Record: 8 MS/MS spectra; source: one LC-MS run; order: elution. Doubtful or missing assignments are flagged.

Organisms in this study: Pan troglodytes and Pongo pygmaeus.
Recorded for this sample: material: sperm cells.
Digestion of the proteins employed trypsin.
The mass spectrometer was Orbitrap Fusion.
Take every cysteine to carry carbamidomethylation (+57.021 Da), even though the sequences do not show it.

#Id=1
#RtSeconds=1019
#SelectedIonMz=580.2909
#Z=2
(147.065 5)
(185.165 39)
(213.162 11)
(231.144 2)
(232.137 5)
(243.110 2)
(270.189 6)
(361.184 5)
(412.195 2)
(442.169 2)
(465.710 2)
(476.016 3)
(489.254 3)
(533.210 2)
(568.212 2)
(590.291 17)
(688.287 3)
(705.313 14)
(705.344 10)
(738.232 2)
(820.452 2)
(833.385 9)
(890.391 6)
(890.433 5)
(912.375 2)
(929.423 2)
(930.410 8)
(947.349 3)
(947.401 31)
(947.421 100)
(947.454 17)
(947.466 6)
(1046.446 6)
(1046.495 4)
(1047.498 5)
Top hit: IVNEWEDVR (prob. 0.35)
Fragment annotation: 947.42 y7 | 185.17 a2 | 213.16 b2 | 833.39 y6 | 930.41 y7-NH3 | 1046.50 y8 | 465.71 y7-NH3 2+ | 929.42 y7-H2O

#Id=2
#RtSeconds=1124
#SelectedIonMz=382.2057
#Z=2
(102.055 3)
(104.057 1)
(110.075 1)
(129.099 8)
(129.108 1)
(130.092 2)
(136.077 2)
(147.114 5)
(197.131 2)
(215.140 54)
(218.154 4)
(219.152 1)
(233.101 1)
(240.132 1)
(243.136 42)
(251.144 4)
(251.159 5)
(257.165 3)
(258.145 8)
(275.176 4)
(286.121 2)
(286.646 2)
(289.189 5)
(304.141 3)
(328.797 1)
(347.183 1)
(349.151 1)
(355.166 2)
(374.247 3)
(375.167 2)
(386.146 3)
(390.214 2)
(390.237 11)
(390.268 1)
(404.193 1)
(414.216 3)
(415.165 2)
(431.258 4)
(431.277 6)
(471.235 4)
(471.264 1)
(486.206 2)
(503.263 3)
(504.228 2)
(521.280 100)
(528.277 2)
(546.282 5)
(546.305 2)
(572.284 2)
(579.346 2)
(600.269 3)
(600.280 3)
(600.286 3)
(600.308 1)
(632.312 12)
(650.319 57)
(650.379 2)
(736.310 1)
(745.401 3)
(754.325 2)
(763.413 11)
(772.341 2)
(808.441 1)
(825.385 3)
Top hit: LEMTAAK (prob. 0.99)
Elemental formula: C32H58N8O11S
Fragment annotation: 521.28 y5 | 650.32 y6 | 215.14 a2 | 243.14 b2 | 632.31 y6-H2O | 390.24 y4 | 147.11 y1 | 289.19 y3 | 218.15 y2 | 102.06 Imm-E | 503.26 y5-H2O

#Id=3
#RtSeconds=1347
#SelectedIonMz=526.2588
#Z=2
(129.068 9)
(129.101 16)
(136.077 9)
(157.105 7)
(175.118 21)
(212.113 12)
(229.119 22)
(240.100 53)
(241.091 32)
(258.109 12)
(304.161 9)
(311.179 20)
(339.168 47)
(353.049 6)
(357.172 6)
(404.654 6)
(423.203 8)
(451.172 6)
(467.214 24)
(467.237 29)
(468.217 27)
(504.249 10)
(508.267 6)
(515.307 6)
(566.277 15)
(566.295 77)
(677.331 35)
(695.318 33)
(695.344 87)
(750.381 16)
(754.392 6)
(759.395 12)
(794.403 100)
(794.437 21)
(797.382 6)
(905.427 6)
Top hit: EQVEVYER (prob. 0.99)
Elemental formula: C45H70N12O17
Source protein: Protamine-2 (PRM2, P35301)
Fragment annotation: 794.40 y6 | 695.34 y5 | 566.30 y4 | 240.10 b2-H2O | 339.17 b3-H2O | 677.33 y5-H2O | 468.22 b4-H2O | 229.12 internal VE | 175.12 y1 | 258.11 b2 | 304.16 y2 | 136.08 Imm-Y | 905.43 y7-NH3 | 357.17 b3

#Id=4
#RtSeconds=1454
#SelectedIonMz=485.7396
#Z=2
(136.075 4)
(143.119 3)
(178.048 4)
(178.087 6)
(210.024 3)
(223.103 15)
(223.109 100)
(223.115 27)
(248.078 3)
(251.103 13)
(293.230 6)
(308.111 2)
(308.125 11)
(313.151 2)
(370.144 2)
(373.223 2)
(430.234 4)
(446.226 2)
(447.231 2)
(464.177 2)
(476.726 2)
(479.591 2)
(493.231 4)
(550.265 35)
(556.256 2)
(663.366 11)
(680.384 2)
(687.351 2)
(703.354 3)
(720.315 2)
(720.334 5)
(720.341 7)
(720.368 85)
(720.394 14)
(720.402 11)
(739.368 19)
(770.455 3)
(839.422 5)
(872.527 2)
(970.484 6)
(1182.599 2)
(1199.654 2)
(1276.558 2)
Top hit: unidentified

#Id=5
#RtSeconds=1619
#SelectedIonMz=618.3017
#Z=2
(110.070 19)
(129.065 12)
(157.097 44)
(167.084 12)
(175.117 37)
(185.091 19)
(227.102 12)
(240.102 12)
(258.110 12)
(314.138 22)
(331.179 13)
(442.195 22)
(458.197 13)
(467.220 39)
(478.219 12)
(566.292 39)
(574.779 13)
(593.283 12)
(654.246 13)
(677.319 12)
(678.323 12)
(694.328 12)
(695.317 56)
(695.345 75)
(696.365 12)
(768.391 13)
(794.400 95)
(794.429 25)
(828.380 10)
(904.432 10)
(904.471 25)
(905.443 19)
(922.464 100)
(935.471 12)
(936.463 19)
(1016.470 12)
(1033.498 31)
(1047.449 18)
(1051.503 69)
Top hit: SPEQVEVYER (prob. 0.99)
Elemental formula: C53H82N14O20
Source protein: Protamine-2 (PRM2, P35301)
Fragment annotation: 922.46 y7 | 794.40 y6 | 695.35 y5 | 1051.50 y8 | 157.10 a2 | 566.29 y4 | 467.22 y3 | 175.12 y1 | 1033.50 y8-H2O | 314.14 b3 | 442.20 b4 | 185.09 b2 | 905.44 y7-NH3 | 574.78 y9 2+ | 167.08 b2-H2O | 227.10 internal PE | 258.11 internal EQ | 677.32 y5-H2O

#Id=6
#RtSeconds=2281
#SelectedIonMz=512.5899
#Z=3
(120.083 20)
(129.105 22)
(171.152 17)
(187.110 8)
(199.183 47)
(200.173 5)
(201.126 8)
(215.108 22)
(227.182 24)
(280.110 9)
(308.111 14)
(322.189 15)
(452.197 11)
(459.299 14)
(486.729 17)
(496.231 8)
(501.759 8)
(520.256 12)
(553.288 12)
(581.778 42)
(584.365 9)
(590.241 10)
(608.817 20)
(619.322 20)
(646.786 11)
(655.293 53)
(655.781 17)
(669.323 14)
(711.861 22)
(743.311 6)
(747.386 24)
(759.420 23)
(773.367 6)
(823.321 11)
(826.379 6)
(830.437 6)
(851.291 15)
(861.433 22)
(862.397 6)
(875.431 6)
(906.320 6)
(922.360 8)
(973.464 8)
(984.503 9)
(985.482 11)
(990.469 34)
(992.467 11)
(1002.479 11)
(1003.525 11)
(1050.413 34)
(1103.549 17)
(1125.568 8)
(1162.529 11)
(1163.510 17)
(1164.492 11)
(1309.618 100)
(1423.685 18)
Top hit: LLFCQDHYAQLK (prob. 0.70)
Fragment annotation: 1309.62 y10 | 199.18 a2 | 581.78 y9 2+ | 227.18 b2 | 759.42 y6 | 711.86 y11 2+ | 120.08 Imm-F | 459.30 y4 | 985.48 y8-NH3 | 1162.53 y9 | 646.79 y10-NH3 2+ | 984.50 y8-H2O | 501.76 y8 2+

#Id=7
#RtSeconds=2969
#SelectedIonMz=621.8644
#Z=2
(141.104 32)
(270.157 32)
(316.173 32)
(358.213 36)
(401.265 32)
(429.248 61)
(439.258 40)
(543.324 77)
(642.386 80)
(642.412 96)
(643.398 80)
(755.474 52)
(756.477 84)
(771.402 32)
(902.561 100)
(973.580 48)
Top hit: ATPAFLVSPALR (prob. 0.90)
Elemental formula: C58H95N15O15
Source protein: IZUMO4 isoform 4 (IZUMO4, A0A6D2W966)
Fragment annotation: 642.39 y6 | 543.32 y5 | 429.25 internal PAFL | 755.47 y7 | 973.58 y9

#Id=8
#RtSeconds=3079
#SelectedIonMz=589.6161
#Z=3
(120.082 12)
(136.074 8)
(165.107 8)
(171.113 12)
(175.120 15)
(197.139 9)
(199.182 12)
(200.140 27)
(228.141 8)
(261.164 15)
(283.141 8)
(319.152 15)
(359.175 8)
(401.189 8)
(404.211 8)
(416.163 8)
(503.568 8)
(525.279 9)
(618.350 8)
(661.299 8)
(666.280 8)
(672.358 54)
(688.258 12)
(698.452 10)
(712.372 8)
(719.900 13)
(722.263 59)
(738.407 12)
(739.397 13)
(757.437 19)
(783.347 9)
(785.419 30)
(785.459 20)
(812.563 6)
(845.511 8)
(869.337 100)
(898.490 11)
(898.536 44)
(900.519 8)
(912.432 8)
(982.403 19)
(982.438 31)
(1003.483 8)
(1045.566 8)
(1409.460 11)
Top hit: RPPSSFLLFCQDHY (prob. 0.85)
Elemental formula: C81H115N21O22S
Source protein: High mobility group protein B4 (CK820_G0048876, A0A2J8JC71)
Fragment annotation: 869.34 y6 | 722.26 y5 | 672.36 b6 | 785.42 b7 | 982.40 y7 | 757.44 a7 | 120.08 Imm-F | 525.28 b5 | 136.07 Imm-Y | 416.16 y3-H2O | 1045.57 b9